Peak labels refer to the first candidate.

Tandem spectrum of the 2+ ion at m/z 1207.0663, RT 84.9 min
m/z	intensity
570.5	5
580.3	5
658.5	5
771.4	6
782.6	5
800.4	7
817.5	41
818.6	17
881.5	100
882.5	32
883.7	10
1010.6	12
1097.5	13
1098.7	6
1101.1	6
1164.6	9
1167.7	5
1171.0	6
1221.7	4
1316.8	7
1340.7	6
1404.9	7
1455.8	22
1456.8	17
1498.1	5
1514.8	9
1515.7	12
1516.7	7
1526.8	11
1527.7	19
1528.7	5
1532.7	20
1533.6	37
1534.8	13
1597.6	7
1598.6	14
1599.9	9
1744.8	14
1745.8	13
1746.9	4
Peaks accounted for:
m/z 580.3: y4
m/z 881.5: y7
m/z 1010.6: y8
m/z 1097.5: y9
m/z 1340.7: y11
m/z 1455.8: y12
m/z 1526.8: y13
m/z 1597.6: y14
m/z 1744.8: y15
m/z 1101.1: y20++
m/z 570.5: b6
m/z 1316.8: b13
m/z 1532.7: b15
m/z 1514.8: b15-H2O
m/z 1515.7: b15-NH3
m/z 882.5: y7 13C
m/z 1098.7: y9 13C
m/z 1456.8: y12 13C
m/z 1516.7: b15-NH3 13C
m/z 1745.8: y15 13C
Sequence: VLVNSGVFAADNESEPGM(+15.99)ELYR
Conf.: 95%
Not ruled out: n/a
Elemental formula: C104H161N27O37S
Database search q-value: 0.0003
Source protein: O-methyltransferase domain-containing protein (LOC123154338, A0A3B6RCI1)
Residues: 80-101
Neutral mass: 2412.118 Da

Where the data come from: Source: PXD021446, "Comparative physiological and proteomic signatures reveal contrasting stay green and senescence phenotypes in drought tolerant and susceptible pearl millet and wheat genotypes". Organisms in this study: Triticum aestivum and [Pennisetum] glaucum subsp. monodii. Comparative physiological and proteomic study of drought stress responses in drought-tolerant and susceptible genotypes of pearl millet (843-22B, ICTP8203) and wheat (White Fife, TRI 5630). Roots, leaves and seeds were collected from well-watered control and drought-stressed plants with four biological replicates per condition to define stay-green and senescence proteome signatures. Conditions of this sample: extract: total protein, SDS-PAGE pre-fractionated, in-gel tryptic digest. The proteins underwent trypsin digestion. MS instrument: LTQ Orbitrap Elite | fragmentation: CID. Fragment m/z values are accurate only to about 0.5.